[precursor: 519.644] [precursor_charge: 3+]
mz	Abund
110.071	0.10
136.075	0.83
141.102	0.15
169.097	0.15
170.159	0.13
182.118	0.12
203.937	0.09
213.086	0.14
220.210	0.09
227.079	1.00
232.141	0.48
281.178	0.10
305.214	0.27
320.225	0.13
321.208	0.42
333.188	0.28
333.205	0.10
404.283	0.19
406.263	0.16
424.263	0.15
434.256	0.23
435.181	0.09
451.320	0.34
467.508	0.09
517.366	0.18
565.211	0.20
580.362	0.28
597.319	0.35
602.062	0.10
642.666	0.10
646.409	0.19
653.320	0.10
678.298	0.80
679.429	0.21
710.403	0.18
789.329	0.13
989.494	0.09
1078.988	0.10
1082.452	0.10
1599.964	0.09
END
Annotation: 136.075: Imm-Y, 597.319: b2, 451.320: y1, 580.362: y2, 305.214: cleaved tag, 434.256: b1, 679.429: y3, 710.403: b3, 406.263: a1, 424.263: y5^2
ID: (+304.21)-EYIPAVEK(+304.21), 0.99
Modifications: a TMTpro tag on the N-terminus and a TMTpro tag on K8; Share of listed intensity explained: 33%

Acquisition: Proteins were cut into peptides with trypsin. Run on Orbitrap Exploris 480. These are deconvoluted peaks, so an ion of higher charge, the precursor included, can appear at its 1+ m/z.